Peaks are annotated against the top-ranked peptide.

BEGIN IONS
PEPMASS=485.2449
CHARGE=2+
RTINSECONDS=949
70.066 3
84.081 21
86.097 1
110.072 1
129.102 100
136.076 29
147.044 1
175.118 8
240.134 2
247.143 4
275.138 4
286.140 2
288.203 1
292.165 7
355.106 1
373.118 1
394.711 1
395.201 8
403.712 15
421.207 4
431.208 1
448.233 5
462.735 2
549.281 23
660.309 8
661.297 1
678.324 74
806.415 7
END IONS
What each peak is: 175.118 = y1 +R, 288.203 = y2 +L, 448.233 = y3 +C[+57.0215], 549.281 = y4 +T, 678.324 = y5 +E, 806.415 = y6 +K, 403.712 = y6++, 292.165 = b2 +YK, 421.207 = b3 +E, 431.208 = y3-NH3, 660.309 = y5-H2O, 661.297 = y5-NH3, 394.711 = y6-H2O++, 395.201 = y6-NH3++, 275.138 = b2-NH3, 84.081 = imm K-NH3, 86.097 = imm L/I, 136.076 = imm Y
Rank 1: YKETC[+57.0215]LR
Probability correct: 99%
Alternatives: none close
Modified residues: carbamidomethylation on C5
Mass error: +0.3 ppm
Share of listed intensity explained: 65%
Bonds covered: 6 of 6
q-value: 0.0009
Source protein: Uncharacterized protein (DPMN_001921, A0A9D4RQR9)
Location: 60-66
Observed mass: 968.475 Da
Residues the ladder does not order: none

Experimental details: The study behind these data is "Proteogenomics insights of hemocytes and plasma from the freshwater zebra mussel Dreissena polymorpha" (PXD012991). The sample material stems from Dreissena polymorpha. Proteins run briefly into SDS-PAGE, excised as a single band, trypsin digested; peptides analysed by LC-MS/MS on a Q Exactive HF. The proteins underwent trypsin digestion.